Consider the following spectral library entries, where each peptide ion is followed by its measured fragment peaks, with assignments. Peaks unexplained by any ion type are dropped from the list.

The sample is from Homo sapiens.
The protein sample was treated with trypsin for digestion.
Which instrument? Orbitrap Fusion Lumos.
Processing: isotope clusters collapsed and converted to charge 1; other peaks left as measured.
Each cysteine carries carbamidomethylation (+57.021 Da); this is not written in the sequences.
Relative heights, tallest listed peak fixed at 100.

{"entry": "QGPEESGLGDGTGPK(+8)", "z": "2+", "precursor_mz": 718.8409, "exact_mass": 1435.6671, "data": [[186.088,5,"b(2)"],[227.102,16,"int(PE)"],[234.170,2,"y(2)-H2O"],[252.180,3,"y(2)"],[266.113,10,"b(3)-NH3"],[284.124,4,"int(GPE)"],[309.201,6,"y(3)"],[338.135,8,"int(PEE-H2O)"],[356.145,10,"int(PEE)"],[394.172,3,"b(4)-H2O"],[395.156,17,"b(4)-NH3"],[467.271,14,"y(5)"],[523.215,2,"b(5)-H2O"],[524.200,11,"b(5)-NH3"],[541.227,5,"b(5)"],[582.299,2,"y(6)"],[611.234,2,"b(6)-NH3"],[639.320,30,"y(7)"],[654.811,7,"y(14) 2+"],[752.404,4,"y(8)"],[781.334,3,"b(8)-NH3"],[809.424,43,"y(9)"],[878.449,4,"y(10)-H2O"],[896.457,100,"y(10)"],[1007.485,7,"y(11)-H2O"],[1025.500,29,"y(11)"],[1136.533,3,"y(12)-H2O"],[1154.544,7,"y(12)"],[1233.583,12,"y(13)-H2O"],[1251.597,60,"y(13)"],[1308.613,2,"y(14)"]]}
Confidence in the match: 99%

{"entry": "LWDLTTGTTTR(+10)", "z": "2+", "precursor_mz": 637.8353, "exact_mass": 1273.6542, "data": [[185.128,3,"y(1)"],[272.176,18,"a(2)"],[300.171,18,"b(2)"],[415.198,25,"b(3)"],[545.293,10,"y(5)"],[646.341,23,"y(6)"],[747.388,34,"y(7)"],[860.472,24,"y(8)"],[957.487,5,"y(9)-H2O"],[975.499,100,"y(9)"],[1161.578,5,"y(10)"]]}
Confidence in the match: 99%